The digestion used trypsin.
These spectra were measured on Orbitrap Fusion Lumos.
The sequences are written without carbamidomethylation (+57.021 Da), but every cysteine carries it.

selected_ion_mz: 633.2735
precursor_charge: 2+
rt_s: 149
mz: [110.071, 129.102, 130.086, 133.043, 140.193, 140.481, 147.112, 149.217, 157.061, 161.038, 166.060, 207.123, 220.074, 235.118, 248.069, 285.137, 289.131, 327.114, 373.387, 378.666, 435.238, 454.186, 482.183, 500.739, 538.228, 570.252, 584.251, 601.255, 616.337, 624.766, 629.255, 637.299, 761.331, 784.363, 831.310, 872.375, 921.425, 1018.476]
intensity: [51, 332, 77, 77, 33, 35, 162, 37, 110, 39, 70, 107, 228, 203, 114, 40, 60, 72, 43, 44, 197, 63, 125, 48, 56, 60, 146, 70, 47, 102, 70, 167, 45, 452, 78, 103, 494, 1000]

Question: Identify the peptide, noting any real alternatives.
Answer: {"CSPHFSDCKK": "secure, 99%"}

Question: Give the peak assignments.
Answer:
110.07 H immonium
129.10 y1-H2O+
130.09 y1-NH3+
133.04 a1+
147.11 y1+
207.12 internal PH-CO
220.07 a2+
235.12 internal PH
248.07 b2+
289.13 internal CK
327.11 b3-H2O+
435.24 y3+
454.19 a4+
482.18 b4+
500.74 y8-H2O++
601.26 a5+
624.77 parent-NH3++
629.26 b5+
637.30 y5+
784.36 y6+
831.31 b7+
921.43 y7+
1018.48 y8+

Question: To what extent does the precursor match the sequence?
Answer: The error is -0.3 ppm relative to the theoretical m/z of 633.2737.